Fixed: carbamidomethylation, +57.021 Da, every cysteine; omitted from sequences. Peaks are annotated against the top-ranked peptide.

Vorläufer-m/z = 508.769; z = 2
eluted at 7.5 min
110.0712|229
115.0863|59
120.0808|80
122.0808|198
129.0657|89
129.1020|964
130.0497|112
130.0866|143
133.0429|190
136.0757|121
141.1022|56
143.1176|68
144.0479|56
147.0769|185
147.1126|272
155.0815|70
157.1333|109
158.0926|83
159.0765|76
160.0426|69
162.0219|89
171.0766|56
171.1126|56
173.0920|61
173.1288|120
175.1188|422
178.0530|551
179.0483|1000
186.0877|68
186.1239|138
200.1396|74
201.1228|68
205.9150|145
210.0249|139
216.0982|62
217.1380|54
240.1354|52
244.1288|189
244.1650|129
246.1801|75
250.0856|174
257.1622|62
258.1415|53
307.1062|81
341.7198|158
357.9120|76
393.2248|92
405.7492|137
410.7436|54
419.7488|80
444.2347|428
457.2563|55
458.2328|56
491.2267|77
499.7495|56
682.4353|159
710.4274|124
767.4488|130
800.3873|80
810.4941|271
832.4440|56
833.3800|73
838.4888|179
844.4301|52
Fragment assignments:
133.0429 → imm. C(cam)
179.0483 → y1
250.0856 → y2
307.1062 → y3
410.7436 → b9-H2O++
419.7488 → b9++
682.4353 → a7
710.4274 → b7
767.4488 → b8
810.4941 → a9
838.4888 → b9
Peptide matches: {"ARKPGSIGAC": "35%"}
Observed mass: 1015.523 Da

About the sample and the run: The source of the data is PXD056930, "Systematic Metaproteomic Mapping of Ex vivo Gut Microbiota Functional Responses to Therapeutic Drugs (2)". Ex vivo fecal microbiota cultured with drugs; proteins trypsin-digested; label-free nanoLC-MS/MS on C18 tip column, 1 h gradient, Orbitrap Exploris 480, DDA top-15 HCD. Recorded for this sample: organism: human gut metagenome; material: feces (ex vivo cultured gut microbiota). Cleaved with trypsin. Fragmentation was carried out by HCD, with Orbitrap Exploris 480 as the instrument.